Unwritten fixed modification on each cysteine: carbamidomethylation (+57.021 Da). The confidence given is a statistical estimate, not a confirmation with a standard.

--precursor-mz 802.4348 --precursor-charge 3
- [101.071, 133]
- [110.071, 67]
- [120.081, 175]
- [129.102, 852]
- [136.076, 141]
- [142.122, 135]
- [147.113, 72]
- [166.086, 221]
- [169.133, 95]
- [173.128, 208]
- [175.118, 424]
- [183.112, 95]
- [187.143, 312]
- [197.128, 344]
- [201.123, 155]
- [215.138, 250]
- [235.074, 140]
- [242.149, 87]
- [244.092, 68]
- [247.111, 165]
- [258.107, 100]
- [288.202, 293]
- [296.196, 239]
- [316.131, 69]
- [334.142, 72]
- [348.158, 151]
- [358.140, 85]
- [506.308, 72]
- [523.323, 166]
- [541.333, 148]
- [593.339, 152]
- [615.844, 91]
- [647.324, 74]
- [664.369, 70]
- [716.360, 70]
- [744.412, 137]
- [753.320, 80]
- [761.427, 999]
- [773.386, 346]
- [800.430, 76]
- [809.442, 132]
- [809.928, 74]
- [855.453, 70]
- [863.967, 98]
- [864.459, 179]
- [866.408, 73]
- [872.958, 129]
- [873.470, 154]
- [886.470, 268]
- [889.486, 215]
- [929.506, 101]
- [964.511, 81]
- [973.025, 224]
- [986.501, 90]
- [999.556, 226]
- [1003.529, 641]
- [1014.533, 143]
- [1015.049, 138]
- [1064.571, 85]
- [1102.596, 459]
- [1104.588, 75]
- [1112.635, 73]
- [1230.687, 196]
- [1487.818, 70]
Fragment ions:
175.118: y1
288.202: y2
506.308: y4
593.339: y5
664.369: y6
761.427: y7
889.486: y8
1003.529: y9
1102.596: y10
1230.687: y11
615.844: y11 2+
1487.818: y14
744.412: y14 2+
872.958: y16 2+
929.506: y17 2+
973.025: y18 2+
215.138: b2
986.501: y9-NH3
800.430: y15-NH3 2+
863.967: y16-H2O 2+
864.459: y16-NH3 2+
964.511: y18-NH3 2+
197.128: b2-H2O
296.196: b3-H2O
187.143: a2
173.128: internal-TV-CO
183.112: internal-TV-H2O
201.123: internal-TV
235.074: internal-M[+15.9949]S
242.149: internal-LQ
247.111: internal-VM[+15.9949]
258.107: internal-QE
316.131: internal-VM[+15.9949]S-H2O
334.142: internal-VM[+15.9949]S
348.158: internal-TVM[+15.9949]
101.071: Imm-Q
120.081: Imm-F
What it could be:
* LTVM[+15.9949]SLQESGLKVNQPASFAIR [very strong, 99%]
Mods: oxidation on M4 | Formula: C105H177N29O33S | Bond coverage: 15 of 21 | Taxon: Homo sapiens | Neutral mass: 2404.283 Da | Order not shown by the fragments: L1-T2, V3-M4, Q7-E8, S9-L11, F19-A20

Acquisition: The sample material stems from Homo sapiens. The sample: strain: HUVEC (primary human umbilical vein endothelial cells); material: endothelial cells; treatment: interleukin 1-beta; extract: nuclear protein fraction; method: label-free DDA, Q Exactive. Proteins were subjected to digestion with trypsin. The experiment used HCD for fragmentation.